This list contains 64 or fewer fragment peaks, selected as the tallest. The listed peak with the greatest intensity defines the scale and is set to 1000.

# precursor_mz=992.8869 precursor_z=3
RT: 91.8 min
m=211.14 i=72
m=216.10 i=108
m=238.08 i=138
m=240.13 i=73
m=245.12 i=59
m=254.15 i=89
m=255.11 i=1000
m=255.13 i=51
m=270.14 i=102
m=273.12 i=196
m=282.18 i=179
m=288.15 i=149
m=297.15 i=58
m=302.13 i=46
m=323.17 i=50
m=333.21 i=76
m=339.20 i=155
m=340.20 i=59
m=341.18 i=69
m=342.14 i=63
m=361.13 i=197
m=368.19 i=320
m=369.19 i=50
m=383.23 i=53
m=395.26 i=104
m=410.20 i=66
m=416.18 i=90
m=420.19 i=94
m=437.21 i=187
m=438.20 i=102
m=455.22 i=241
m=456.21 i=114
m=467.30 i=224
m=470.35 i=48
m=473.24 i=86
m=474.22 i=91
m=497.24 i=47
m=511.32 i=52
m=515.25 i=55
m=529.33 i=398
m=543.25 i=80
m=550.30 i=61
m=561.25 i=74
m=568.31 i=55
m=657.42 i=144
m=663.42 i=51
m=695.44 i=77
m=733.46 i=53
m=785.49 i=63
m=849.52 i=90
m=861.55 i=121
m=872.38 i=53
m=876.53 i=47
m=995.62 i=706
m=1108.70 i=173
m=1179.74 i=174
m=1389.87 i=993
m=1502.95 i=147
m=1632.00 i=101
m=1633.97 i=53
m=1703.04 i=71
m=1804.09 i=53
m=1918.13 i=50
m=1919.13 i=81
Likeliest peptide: NASISISSADINTAELPIALPLQKPVSVK
How sure: 0.99
PTMs: none
Chemical formula: C132H226N34O43
Calculated mass: 2975.6543 Da
Intensity explained: 77%
Organism: Nitrospira moscoviensis
Precursor neutral mass: 2975.639 Da
Residues whose order the peaks leave open: N1-S3, I4-S5, I6-I11, P17-I18, P21-L22, P25-V26, S27-K29
Fragment ions:
  333.21 y3
  529.33 y5
  657.42 y6
  785.49 y7
  995.62 y9
  1108.70 y10
  1179.74 y11
  1389.87 y13
  695.44 y13^2
  1502.95 y14
  1632.00 y15
  1703.04 y16
  1804.09 y17
  1918.13 y18
  273.12 b3
  473.24 b5
  511.32 y5-18
  255.11 b3-18
  368.19 b4-18
  455.22 b5-18
  456.21 b5-17
  568.31 b6-18
  245.12 a3
  211.14 int. LP
  216.10 int. NT
  270.14 int. SIS-18
  282.18 int. PIA
  288.15 int. SIS
  302.13 int. TAE
  339.20 int. PLQ
  361.13 int. SSAD
  383.23 int. PVSV
  395.26 int. LPIA
  416.18 int. NTAE
  467.30 int. PLQK
  663.42 int. PLQKPV
  1919.13 y18 13C

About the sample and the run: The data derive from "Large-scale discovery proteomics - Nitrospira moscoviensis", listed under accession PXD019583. organism=Nitrospira moscoviensis. The sample: run type: fraction series; strain: M-1; genome: NZ_CP011801.1; material: cells; medium: NOB mineral salts medium with nitrite; setting: membrane bioreactor, steady state; extract: soluble protein fraction, high pH reversed-phase fractionated; fraction: high pH fraction 7. Proteins were cut into peptides with trypsin. Instrument used: Q Exactive.